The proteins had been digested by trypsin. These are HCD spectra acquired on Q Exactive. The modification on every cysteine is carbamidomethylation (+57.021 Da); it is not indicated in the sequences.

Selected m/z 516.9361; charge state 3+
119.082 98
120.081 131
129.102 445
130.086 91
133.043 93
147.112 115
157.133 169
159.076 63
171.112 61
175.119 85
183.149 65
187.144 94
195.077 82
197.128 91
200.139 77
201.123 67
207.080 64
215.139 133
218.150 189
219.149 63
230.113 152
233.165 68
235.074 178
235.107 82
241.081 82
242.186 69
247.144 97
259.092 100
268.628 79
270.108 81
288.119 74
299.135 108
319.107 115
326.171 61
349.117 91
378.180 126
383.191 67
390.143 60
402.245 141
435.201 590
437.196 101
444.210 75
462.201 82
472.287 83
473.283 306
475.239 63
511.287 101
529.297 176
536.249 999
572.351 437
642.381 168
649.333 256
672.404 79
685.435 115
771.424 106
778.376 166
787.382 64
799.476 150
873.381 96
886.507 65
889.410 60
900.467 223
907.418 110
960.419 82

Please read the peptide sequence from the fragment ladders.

Neutral precursor mass: 1547.786 Da, from m/z 516.9361 at charge 3+.

Beginning at water plus a proton (19.018), read the y ions from the C-terminus:
y1 147.112: +128.094 = K
y2 218.150: +71.038 = A
y3 378.180: +160.030 = C(+57.02)
y4 435.201: +57.021 = G
y5 536.249: +101.048 = T
y6 649.333: +113.084 = L/I
y7 778.376: +129.043 = E
y8 907.418: +129.042 = E
What remains between the final y ion and the whole peptide (MH+)? 641.38 = a gap, left open

b ladder, read from the N-terminal end, beginning with a proton (1.007):
b2 242.186: +241.179 = a gap that may be K + L/I (this step gives no order)
b? 529.297: +287.111 = a gap that may be T + W (this step gives no order)
b? 642.381: +113.084 = L/I
b? 771.424: +129.043 = E
b? 900.467: +129.043 = E

These steps get as far as {241.179}{287.111}LEELTGCAK, leaving the gaps open. L = Leu or Ile.

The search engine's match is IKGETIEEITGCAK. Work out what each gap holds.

241.179 Da is IK, whose residues add up to 241.179.
287.111 Da is GET, whose residues add up to 287.112.
Peptide mass: 1547.787 Da (calculated).

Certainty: almost certain
Peak annotations: 536.25: y5, 435.20: y4, 129.10: y1-18, 649.33: y6, 900.47: b8, 218.15: y2, 529.30: b5, 642.38: b6, 778.38: y7, 215.14: int TI, 378.18: y3, 147.11: y1, 319.11: int TGC, 907.42: y8, 771.42: b7, 511.29: b5-18, 259.09: int EE, 187.14: int TI-28, 133.04: imm C(cam), 130.09: y1-17, 197.13: int TI-18, 241.08: int EE-18, 270.11: int GET-18, 268.63: y5^2+, 200.14: y2-18, 288.12: int GET, 242.19: b2, 201.12: y2-17, 159.08: int TG, 390.14: int TGCA, 889.41: y8-18